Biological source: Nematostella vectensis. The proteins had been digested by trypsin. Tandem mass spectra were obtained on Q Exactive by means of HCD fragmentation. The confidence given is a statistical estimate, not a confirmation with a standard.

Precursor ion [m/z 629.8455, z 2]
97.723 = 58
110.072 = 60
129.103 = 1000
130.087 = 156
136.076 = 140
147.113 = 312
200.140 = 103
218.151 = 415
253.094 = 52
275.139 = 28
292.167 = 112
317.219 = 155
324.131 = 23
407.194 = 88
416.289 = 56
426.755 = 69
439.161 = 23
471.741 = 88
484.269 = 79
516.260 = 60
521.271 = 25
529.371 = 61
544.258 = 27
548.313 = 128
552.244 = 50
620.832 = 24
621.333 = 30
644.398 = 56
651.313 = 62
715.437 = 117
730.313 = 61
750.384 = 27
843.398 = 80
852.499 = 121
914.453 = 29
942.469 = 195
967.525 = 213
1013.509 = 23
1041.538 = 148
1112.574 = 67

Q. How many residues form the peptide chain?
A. 11 residues.

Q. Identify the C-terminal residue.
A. That is lysine (K).

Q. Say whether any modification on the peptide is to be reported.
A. Modifications to report: none.

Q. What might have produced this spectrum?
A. YKDHADIVVAK, secure, 99%

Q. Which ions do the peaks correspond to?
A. 129.103 = y(1)-H2O | 218.151 = y(2) | 147.113 = y(1) | 967.525 = y(9) | 942.469 = b(8) | 130.087 = y(1)-NH3 | 317.219 = y(3) | 1041.538 = b(9) | 136.076 = Imm-Y | 548.313 = y(10) 2+ | 852.499 = y(8) | 715.437 = y(7) | 292.167 = b(2) | 200.140 = y(2)-H2O | 471.741 = b(8) 2+ | 407.194 = b(3) | 843.398 = b(7) | 484.269 = y(9) 2+ | 426.755 = y(8) 2+ | 1112.574 = b(10) | 529.371 = y(5) | 730.313 = b(6) | 110.072 = Imm-H | 516.260 = a(4) | 416.289 = y(4) | 644.398 = y(6) | 253.094 = internal DH | 621.333 = parent-NH3 2+ | 275.139 = b(2)-NH3 | 544.258 = b(4) | 521.271 = b(9) 2+ | 620.832 = parent-H2O 2+ | 439.161 = internal DHAD | 324.131 = internal DHA

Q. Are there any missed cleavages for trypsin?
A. Missed cleavages: 1; C-terminal to K2.